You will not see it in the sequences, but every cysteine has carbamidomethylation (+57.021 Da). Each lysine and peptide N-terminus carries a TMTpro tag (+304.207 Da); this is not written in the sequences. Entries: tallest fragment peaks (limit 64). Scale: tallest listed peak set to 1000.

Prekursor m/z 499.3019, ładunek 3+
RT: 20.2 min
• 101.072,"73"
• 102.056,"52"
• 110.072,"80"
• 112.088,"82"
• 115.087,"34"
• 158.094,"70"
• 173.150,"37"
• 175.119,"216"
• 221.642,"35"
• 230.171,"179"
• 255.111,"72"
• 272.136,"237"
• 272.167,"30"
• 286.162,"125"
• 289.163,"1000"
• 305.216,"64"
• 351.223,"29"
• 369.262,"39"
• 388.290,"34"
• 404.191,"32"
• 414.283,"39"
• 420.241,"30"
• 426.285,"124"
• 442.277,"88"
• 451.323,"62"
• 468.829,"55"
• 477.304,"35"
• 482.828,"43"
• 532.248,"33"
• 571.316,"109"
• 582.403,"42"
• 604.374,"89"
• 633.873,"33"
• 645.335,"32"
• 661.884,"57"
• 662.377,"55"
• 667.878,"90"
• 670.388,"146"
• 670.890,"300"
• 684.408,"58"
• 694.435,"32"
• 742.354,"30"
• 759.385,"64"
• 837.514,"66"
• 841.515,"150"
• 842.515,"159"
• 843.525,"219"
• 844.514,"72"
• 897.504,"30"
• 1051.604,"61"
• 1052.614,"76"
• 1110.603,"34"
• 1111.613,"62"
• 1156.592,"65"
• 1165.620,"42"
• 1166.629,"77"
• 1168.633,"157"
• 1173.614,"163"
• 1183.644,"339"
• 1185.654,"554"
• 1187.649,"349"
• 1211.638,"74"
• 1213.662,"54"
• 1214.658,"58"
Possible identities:
#1 KNIQDNR (confidence 99%)
Modified residues: only the fixed ones | Chemical formula: C51[13C]14H112N16[15N]4O19 | Monoisotopic mass: 1494.8764 Da | Intensity explained: 32% | Bond coverage: 6 of 6 | Residues the ladder does not order: none
Fragment assignments:
• 101.072,"73" [imm. Q]
• 102.056,"52" [?]
• 110.072,"80" [?]
• 112.088,"82" [imm. R-NH3]
• 115.087,"34" [?]
• 158.094,"70" [y1-NH3]
• 173.150,"37" [?]
• 175.119,"216" [y1]
• 221.642,"35" [?]
• 230.171,"179" [?]
• 255.111,"72" [?]
• 272.136,"237" [y2-NH3]
• 272.167,"30" [?]
• 286.162,"125" [?]
• 289.163,"1000" [y2]
• 305.216,"64" [intact tag]
• 351.223,"29" [?]
• 369.262,"39" [b1²⁺]
• 388.290,"34" [?]
• 404.191,"32" [y3]
• 414.283,"39" [?]
• 420.241,"30" [?]
• 426.285,"124" [b2²⁺]
• 442.277,"88" [?]
• 451.323,"62" [?]
• 468.829,"55" [?]
• 477.304,"35" [?]
• 482.828,"43" [b3²⁺]
• 532.248,"33" [y4]
• 571.316,"109" [?]
• 582.403,"42" [?]
• 604.374,"89" [b5²⁺]
• 633.873,"33" [?]
• 645.335,"32" [y5]
• 661.884,"57" [?]
• 662.377,"55" [?]
• 667.878,"90" [?]
• 670.388,"146" [?]
• 670.890,"300" [?]
• 684.408,"58" [?]
• 694.435,"32" [?]
• 742.354,"30" [y6-NH3]
• 759.385,"64" [y6]
• 837.514,"66" [?]
• 841.515,"150" [?]
• 842.515,"159" [?]
• 843.525,"219" [?]
• 844.514,"72" [?]
• 897.504,"30" [?]
• 1051.604,"61" [?]
• 1052.614,"76" [?]
• 1110.603,"34" [?]
• 1111.613,"62" [?]
• 1156.592,"65" [?]
• 1165.620,"42" [?]
• 1166.629,"77" [?]
• 1168.633,"157" [?]
• 1173.614,"163" [?]
• 1183.644,"339" [?]
• 1185.654,"554" [?]
• 1187.649,"349" [?]
• 1211.638,"74" [?]
• 1213.662,"54" [?]
• 1214.658,"58" [?]

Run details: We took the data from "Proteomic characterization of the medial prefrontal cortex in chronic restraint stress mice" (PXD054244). The sample is from Mus musculus. Proteolytic enzyme: trypsin. Which instrument? Orbitrap Fusion Lumos.